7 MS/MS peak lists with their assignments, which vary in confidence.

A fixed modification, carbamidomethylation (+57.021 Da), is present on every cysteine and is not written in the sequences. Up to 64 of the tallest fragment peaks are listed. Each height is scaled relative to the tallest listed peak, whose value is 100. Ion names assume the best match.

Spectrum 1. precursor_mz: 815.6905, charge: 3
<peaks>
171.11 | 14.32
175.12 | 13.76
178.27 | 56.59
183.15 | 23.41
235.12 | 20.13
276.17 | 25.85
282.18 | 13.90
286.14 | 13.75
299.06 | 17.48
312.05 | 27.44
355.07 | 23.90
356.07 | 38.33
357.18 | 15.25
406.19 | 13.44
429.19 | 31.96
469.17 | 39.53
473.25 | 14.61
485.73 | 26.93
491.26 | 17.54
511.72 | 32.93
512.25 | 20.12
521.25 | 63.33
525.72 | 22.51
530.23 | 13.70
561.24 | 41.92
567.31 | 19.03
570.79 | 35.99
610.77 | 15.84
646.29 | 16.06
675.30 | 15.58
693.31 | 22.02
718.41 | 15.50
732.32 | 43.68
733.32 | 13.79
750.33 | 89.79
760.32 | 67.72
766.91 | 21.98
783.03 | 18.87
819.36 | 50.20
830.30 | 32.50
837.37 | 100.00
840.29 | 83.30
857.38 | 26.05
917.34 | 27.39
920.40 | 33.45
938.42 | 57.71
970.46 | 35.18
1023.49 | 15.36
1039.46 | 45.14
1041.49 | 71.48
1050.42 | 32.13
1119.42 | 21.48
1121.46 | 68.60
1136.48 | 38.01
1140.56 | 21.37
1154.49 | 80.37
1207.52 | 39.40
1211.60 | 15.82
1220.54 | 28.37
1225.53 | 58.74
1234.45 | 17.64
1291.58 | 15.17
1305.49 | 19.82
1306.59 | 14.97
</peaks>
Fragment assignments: 175.12 is y1 +R | 276.17 is y2 +T | 830.30 is y7 | 917.34 is y8 +S | 1119.42 is y10 +TT | 1234.45 is y11 +D | 1305.49 is y12 +A | 1154.49 is y22^2+ | 235.12 is b2 +HP | 760.32 is b7 | 857.38 is b8 +P | 429.19 is b8^2+ | 970.46 is b9 +I | 485.73 is b9^2+ | 1041.49 is b10 +A | 521.25 is b10^2+ | 1140.56 is b11 +V | 570.79 is b11^2+ | 1211.60 is b12 +A | 473.25 is y4-H3PO4 | 675.30 is y6-H3PO4 | 732.32 is y7-H3PO4 | 819.36 is y8-H3PO4 | 920.40 is y9-H3PO4 | 1136.48 is y11-H3PO4 | 1207.52 is y12-H3PO4 | 1306.59 is y13-H3PO4 | 530.23 is b5-H2O | 1023.49 is b10-H2O | 512.25 is b10-H2O^2+ | 783.03 is prec-H3PO4^3+ | 171.11 is int AV | 282.18 is int PIA | 286.14 is int VAD | 357.18 is int AVAD | 567.31 is int PIAVAD | 733.32 is y7-H3PO4 13C
Peptide matches: {"HPEPSPDPIAVADTTSGSDQS(ph)TR": "moderate, 80%", "HPEPSPDPIAVADTTSGS(ph)DQSTR": "very low, 5%", "HPEPSPDPIAVADT(ph)TSGSDQSTR": "very low, 5%"}
These differ only in where the modification sits.

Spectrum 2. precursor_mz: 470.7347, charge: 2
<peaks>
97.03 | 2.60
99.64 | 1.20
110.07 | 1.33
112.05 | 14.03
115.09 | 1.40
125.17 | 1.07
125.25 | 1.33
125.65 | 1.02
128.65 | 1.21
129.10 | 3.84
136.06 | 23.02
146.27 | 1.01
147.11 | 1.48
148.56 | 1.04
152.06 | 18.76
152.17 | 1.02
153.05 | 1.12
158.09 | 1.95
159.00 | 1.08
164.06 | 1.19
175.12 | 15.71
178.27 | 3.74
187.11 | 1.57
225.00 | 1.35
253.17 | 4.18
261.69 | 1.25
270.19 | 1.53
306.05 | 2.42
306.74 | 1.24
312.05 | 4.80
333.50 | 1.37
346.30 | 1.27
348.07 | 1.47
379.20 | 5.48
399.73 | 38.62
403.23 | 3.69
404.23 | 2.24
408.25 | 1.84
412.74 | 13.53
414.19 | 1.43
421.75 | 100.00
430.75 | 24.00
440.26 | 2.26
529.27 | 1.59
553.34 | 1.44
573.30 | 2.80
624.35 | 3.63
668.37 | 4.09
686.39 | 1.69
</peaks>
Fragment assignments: 175.12 is y1 +R | 403.23 is y3 +LD | 414.19 is y6^2+ +RTS(ph) | 270.19 is b2 +LR | 158.09 is y1-NH3 | 573.30 is y5-H3PO4 | 253.17 is b2-NH3 | 440.26 is b4-H3PO4 | 553.34 is b5-H3PO4 | 668.37 is b6-H3PO4 | 421.75 is prec-H3PO4^2+
Peptide matches: {"LRTS(ph)LDR": "moderate, 65%", "LRT(ph)SLDR": "very low, 30%"}
These differ only in where the modification sits.

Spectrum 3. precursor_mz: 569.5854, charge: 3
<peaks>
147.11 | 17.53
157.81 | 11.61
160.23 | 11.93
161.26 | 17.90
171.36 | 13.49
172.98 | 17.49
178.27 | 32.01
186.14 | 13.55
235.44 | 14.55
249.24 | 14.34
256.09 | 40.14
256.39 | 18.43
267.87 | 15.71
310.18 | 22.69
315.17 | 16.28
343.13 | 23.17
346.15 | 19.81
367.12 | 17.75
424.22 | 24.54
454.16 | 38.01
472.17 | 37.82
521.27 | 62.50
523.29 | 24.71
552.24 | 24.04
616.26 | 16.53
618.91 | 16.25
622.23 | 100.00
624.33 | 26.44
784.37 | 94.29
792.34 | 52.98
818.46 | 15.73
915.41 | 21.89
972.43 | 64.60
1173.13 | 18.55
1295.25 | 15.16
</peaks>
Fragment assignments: 147.11 is y1 +K | 310.18 is y2 +Y | 424.22 is y3 +N | 523.29 is y4 +V | 624.33 is y5 +T | 784.37 is y6 +C | 915.41 is y7 +M | 972.43 is y8 +G | 622.23 is b5 | 792.34 is b7 +IG | 315.17 is int TVN
Peptide matches: {"SRS(ph)PNIGMCTVNYK": "high, 85%", "S(ph)RSPNIGMCTVNYK": "very low, 15%"}
These differ only in where the modification sits.

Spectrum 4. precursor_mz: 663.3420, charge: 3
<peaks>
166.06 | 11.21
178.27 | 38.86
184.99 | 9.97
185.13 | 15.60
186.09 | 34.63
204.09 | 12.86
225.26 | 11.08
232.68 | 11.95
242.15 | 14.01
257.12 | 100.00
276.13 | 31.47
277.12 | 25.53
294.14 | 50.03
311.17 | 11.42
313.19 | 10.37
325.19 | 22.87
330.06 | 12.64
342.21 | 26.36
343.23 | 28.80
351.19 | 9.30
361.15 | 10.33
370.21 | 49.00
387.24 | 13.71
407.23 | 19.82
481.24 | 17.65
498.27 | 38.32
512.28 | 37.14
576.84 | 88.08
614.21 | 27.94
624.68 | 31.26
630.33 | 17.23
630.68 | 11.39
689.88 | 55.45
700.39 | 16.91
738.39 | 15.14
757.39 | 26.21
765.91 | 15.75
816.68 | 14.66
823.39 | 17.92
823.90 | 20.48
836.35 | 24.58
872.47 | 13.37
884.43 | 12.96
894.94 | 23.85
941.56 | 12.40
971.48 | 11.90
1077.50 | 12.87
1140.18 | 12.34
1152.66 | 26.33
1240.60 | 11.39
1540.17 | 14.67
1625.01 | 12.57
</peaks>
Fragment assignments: no ion series assigned
Peptide matches: no peptide assigned

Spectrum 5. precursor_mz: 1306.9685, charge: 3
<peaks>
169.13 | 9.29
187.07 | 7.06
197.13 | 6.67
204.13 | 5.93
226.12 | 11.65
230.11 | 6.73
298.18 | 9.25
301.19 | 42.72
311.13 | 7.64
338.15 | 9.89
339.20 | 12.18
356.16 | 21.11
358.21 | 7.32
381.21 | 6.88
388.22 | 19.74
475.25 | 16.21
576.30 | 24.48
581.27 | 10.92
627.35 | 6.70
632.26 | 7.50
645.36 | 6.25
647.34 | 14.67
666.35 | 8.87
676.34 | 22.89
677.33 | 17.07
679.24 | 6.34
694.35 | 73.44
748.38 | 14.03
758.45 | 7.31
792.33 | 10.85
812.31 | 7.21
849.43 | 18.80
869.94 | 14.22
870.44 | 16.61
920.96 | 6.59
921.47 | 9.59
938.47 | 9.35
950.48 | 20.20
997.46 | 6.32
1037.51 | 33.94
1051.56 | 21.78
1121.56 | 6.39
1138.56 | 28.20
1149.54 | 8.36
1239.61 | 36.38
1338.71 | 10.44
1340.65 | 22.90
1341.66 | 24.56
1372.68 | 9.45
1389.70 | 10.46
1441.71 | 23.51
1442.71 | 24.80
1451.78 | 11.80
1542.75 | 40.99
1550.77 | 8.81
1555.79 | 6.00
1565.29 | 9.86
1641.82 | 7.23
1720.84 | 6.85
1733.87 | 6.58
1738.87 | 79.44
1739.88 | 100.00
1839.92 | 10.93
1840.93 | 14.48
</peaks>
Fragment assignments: 204.13 is y2 +GK | 301.19 is y3 +P | 388.22 is y4 +S | 475.25 is y5 +S | 576.30 is y6 +T | 647.34 is y7 +A | 748.38 is y8 +T | 849.43 is y9 +T | 950.48 is y10 +T | 1037.51 is y11 +S | 1138.56 is y12 +T | 1239.61 is y13 +T | 1340.65 is y14 +T | 1441.71 is y15 +T | 1542.75 is y16 +T | 1641.82 is y17 +V | 1738.87 is y18 +P | 869.94 is y18^2+ | 1839.92 is y19 +T | 679.24 is b6 | 792.33 is b7 +L | 1149.54 is b10 +PFI | 356.16 is b4-H3PO4 | 581.27 is b6-H3PO4 | 694.35 is b7-H3PO4 | 938.47 is b9-H3PO4 | 1051.56 is b10-H3PO4 | 1338.71 is b13-H3PO4 | 1451.78 is b14-H3PO4 | 169.13 is int PV-CO | 197.13 is int PV | 226.12 is int PQ | 230.11 is int QT | 298.18 is int TPV | 339.20 is int PQL | 358.21 is int LPF | 645.36 is int PFISSI | 870.44 is y18^2+ 13C | 1341.66 is y14 13C | 1442.71 is y15 13C | 1739.88 is y18 13C | 1840.93 is y19 13C
Peptide matches: {"ANST(ph)PQLPFISSIINNSSQTPVTTTTTSTTTATSSPGK": "moderate, 70%", "ANS(ph)TPQLPFISSIINNSSQTPVTTTTTSTTTATSSPGK": "very low, 25%"}
These differ only in where the modification sits.

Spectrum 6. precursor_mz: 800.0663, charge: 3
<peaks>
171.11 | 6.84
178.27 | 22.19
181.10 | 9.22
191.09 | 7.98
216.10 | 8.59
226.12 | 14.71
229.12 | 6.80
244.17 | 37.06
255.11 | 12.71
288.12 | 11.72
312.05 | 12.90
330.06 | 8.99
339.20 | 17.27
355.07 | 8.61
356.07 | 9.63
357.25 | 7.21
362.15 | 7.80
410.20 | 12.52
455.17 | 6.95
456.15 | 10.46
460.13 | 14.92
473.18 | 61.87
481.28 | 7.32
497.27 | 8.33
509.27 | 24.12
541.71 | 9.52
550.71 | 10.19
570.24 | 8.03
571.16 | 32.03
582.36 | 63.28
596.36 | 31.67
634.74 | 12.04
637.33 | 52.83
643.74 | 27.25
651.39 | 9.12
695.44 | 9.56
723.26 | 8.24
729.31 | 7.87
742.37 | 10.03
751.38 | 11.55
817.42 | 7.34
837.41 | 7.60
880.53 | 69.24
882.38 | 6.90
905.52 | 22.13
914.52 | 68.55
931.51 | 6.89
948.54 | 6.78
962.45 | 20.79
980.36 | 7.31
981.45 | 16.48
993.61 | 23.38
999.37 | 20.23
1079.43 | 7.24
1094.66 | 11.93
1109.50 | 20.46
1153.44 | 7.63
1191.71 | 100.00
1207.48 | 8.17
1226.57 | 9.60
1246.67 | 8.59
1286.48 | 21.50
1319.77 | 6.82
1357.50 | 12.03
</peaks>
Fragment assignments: 244.17 is y2 +PK | 357.25 is y3 +L | 582.36 is y5 +PQ | 695.44 is y6 +L | 880.53 is y8 +GQ | 993.61 is y9 +I | 1094.66 is y10 +T | 1191.71 is y11 +P | 596.36 is y11^2+ | 1319.77 is y12 +Q | 914.52 is y17^2+ | 571.16 is b5 | 980.36 is b9 | 1079.43 is b10 +V | 1207.48 is b11 +Q | 651.39 is y12-H2O^2+ | 905.52 is y17-H2O^2+ | 473.18 is b5-H3PO4 | 570.24 is b6-H3PO4 | 882.38 is b9-H3PO4 | 981.45 is b10-H3PO4 | 1109.50 is b11-H3PO4 | 171.11 is int IG | 216.10 is int TN | 226.12 is int QP | 339.20 is int QLP | 410.20 is int PPTN | 497.27 is int PTIGQ | 509.27 is int PPTNV | 637.33 is int PPTNVQ
Peptide matches: {"S(ph)MSGQPPTNVQPTIGQLPQLPK": "moderate, 80%", "SMS(ph)GQPPTNVQPTIGQLPQLPK": "very low, 15%"}
These differ only in where the modification sits.

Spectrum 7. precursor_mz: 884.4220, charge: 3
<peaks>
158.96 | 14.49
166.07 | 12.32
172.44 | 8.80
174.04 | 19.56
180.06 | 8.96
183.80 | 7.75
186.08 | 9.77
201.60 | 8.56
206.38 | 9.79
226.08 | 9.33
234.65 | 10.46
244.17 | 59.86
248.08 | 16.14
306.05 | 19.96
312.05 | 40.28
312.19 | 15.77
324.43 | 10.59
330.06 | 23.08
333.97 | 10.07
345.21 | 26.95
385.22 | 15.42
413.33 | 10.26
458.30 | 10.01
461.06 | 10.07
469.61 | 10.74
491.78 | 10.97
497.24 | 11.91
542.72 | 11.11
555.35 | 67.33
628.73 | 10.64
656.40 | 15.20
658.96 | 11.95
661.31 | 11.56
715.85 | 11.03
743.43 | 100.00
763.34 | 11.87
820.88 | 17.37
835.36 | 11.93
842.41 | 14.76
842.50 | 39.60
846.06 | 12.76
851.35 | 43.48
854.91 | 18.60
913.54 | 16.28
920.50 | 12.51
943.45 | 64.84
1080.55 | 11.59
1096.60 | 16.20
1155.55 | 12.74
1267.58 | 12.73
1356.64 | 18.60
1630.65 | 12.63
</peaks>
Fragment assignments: 244.17 is y2 +PK | 345.21 is y3 +T | 555.35 is y5 +PL | 656.40 is y6 +T | 743.43 is y7 +S | 842.50 is y8 +V | 913.54 is y9 +A | 1080.55 is y10 +S(ph) | 854.91 is y17^2+ | 385.22 is b3 +KQQ | 943.45 is b9 | 1356.64 is b14 | 1096.60 is y11-H3PO4 | 1267.58 is b13-H2O | 820.88 is b17-H3PO4^2+ | 312.19 is int TPL
Peptide matches: {"KQQPTGDSTPSGTATNS(ph)AVSTPLTPK": "high, 95%"}

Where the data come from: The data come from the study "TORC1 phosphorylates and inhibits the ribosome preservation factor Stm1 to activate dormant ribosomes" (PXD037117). The study covers Saccharomyces cerevisiae and Homo sapiens. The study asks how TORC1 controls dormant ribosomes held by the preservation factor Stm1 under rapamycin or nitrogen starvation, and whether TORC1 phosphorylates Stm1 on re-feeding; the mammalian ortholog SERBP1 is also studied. The data come from Orbitrap Fusion Lumos.